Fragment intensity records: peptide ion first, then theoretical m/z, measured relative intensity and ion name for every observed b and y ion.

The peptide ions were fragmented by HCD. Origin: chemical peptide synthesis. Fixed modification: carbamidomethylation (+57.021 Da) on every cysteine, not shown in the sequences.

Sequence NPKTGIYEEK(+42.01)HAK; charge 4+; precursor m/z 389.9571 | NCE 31
147.113 ... 320 "y1"
218.150 ... 350 "y2"
263.161 ... 180 "y4++"
316.159 ... 190 "y7+++"
327.682 ... 80 "y5++"
355.209 ... 450 "y3"
392.203 ... 210 "y6++"
473.735 ... 999 "y7++"
481.593 ... 40 "y12+++"
498.267 ... 190 "b5"
525.314 ... 480 "y4"
558.788 ... 80 "y9++"
609.312 ... 70 "y10++"
611.351 ... 70 "b6"
654.357 ... 809 "y5"
673.359 ... 80 "y11++"
783.400 ... 729 "y6"
946.463 ... 290 "y7"

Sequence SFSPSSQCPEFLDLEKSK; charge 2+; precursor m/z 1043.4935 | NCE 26
234.145 ... 90 "y2"
235.108 ... 77 "b2"
322.140 ... 64 "b3"
362.240 ... 90 "y3"
491.282 ... 115 "y4"
593.257 ... 13 "b6"
604.366 ... 179 "y5"
719.393 ... 115 "y6"
721.315 ... 77 "b7"
790.885 ... 38 "y13++"
832.477 ... 64 "y7"
834.401 ... 26 "y14++"
881.346 ... 115 "b8"
882.927 ... 999 "y15++"
926.443 ... 525 "y16++"
979.546 ... 64 "y8"
1205.641 ... 320 "y10"
1365.672 ... 154 "y11"
1482.621 ... 38 "b13"
1493.730 ... 26 "y12"
1580.762 ... 26 "y13"

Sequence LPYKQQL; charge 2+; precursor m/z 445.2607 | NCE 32
132.102 ... 90 "y1"
211.144 ... 80 "b2"
260.160 ... 30 "y2"
340.192 ... 10 "y5++"
374.207 ... 20 "b3"
379.713 ... 20 "b6++"
388.219 ... 90 "y3"
388.719 ... 999 "y6++"
502.302 ... 10 "b4"
516.314 ... 240 "y4"
630.361 ... 40 "b5"
679.377 ... 380 "y5"
758.420 ... 40 "b6"
776.430 ... 330 "y6"

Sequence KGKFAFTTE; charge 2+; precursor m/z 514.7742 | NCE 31
148.060 ... 919 "y1"
186.124 ... 80 "b2"
249.108 ... 999 "y2"
314.219 ... 110 "b3"
340.200 ... 40 "b6++"
350.156 ... 110 "y3"
390.724 ... 140 "b7++"
441.248 ... 150 "b8++"
461.287 ... 50 "b4"
532.324 ... 170 "b5"
679.393 ... 360 "b6"
780.440 ... 579 "b7"
881.488 ... 240 "b8"
900.446 ... 170 "y8"

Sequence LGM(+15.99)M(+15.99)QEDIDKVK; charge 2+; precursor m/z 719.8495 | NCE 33
147.113 ... 999 "y1"
171.113 ... 260 "b2"
246.181 ... 903 "y2"
318.148 ... 698 "b3"
374.276 ... 917 "y3"
465.184 ... 192 "b4"
489.303 ... 588 "y4"
561.279 ... 465 "y9++"
593.242 ... 150 "b5"
602.387 ... 588 "y5"
634.797 ... 397 "y10++"
663.307 ... 657 "y11++"
717.414 ... 753 "y6"
722.285 ... 123 "b6"
837.312 ... 260 "b7"
846.457 ... 876 "y7"
950.396 ... 164 "b8"
974.515 ... 684 "y8"
1065.423 ... 192 "b9"
1121.551 ... 465 "y9"
1193.518 ... 41 "b10"
1292.586 ... 27 "b11"

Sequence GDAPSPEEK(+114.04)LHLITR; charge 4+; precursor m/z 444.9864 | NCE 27
173.056 ... 220 "b2"
175.119 ... 20 "y1"
244.093 ... 80 "b3"
276.167 ... 50 "y2"
320.200 ... 30 "y5++"
341.146 ... 10 "b4"
376.742 ... 30 "y6++"
389.251 ... 90 "y3"
428.178 ... 20 "b5"
450.589 ... 629 "y10+++"
479.600 ... 210 "y11+++"
497.811 ... 80 "y7++"
502.335 ... 100 "y4"
511.951 ... 819 "y12+++"
535.630 ... 230 "y13+++"
562.333 ... 150 "y8++"
626.854 ... 120 "y9++"
639.394 ... 80 "y5"
675.380 ... 999 "y10++"
718.896 ... 410 "y11++"
752.478 ... 50 "y6"
767.423 ... 40 "y12++"
994.616 ... 10 "y7"
1123.658 ... 10 "y8"